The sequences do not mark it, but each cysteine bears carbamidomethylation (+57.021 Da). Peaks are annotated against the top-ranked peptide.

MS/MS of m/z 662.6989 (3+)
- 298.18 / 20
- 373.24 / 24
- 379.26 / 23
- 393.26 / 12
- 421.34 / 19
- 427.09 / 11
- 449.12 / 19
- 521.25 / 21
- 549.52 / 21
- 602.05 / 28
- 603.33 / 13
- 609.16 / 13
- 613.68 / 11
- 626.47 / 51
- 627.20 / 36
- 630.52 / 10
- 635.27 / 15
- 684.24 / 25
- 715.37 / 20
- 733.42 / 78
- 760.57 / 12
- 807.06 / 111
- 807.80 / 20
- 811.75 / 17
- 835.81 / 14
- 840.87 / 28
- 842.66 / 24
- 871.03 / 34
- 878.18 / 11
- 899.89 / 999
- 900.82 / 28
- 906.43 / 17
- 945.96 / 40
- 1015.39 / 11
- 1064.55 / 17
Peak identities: y10++ = 627.20, y11++ = 684.24, y13++ = 807.06, y14++ = 842.66, y15++ = 871.03, y16++ = 899.89
Peptide: GMGGAFVLVLYDEIKKFV [99%]
Modified residues: none | Formula: C95H148N20O24S | Mass error: +2.6 ppm | Matched intensity: 66% | Cleavages seen: 6 of 17 | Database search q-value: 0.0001 | Source protein: ADP/ATP translocase 1 (SLC25A4, P02722) | Residues: 281-298

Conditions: Sample species: Bos taurus. The sample: material: brain cortex; health: healthy; treatment: adult (7-12 years). The protease here was trypsin. Setup: LTQ Orbitrap, CID. MS2 resolution: low (0.5 m/z tolerance).